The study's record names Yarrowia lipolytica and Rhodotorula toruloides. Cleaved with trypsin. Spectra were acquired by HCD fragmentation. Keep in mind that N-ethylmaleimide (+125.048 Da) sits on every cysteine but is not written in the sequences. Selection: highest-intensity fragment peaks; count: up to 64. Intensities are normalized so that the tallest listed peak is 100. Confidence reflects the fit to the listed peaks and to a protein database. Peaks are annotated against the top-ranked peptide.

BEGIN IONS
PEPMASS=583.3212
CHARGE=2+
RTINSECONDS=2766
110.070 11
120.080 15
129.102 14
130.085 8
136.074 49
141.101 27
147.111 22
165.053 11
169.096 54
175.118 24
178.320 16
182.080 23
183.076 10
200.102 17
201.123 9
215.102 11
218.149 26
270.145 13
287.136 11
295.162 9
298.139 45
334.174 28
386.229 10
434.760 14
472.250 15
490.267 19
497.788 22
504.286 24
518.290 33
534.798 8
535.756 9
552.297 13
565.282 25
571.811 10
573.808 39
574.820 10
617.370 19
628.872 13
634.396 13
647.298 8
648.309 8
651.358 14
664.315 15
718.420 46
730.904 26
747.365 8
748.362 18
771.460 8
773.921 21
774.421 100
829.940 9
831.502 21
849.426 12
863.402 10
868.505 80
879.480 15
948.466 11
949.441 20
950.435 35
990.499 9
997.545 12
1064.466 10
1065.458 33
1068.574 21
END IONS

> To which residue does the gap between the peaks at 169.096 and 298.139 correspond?
Between the peaks lies a gap of 129.043, matching glutamate (E), for which the residue mass is 129.043.

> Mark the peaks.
[(110.070, "Imm-H"), (120.080, "Imm-F"), (129.102, "y1-H2O"), (130.085, "y1-NH3"), (141.101, "a2"), (147.111, "y1"), (169.096, "b2"), (201.123, "y2-NH3"), (218.149, "y2"), (270.145, "a3"), (298.139, "b3"), (386.229, "y7^2"), (434.760, "y8^2"), (490.267, "y9-H2O^2"), (534.798, "y10^2"), (574.820, "precursor-NH3^2"), (617.370, "y6-NH3"), (634.396, "y6"), (651.358, "int PHFGLV"), (771.460, "y7"), (849.426, "b8"), (868.505, "y8"), (997.545, "y9"), (1068.574, "y10")]

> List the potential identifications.
PAEPHFGLVAK
Reliability: near certain

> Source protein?
Mini-chromosome maintenance complex-binding protein (Rt10032_c16g5595, A0A511KMH3, Rhodotorula toruloides), residues 171 to 181; number of other genes with the same peptide: 3.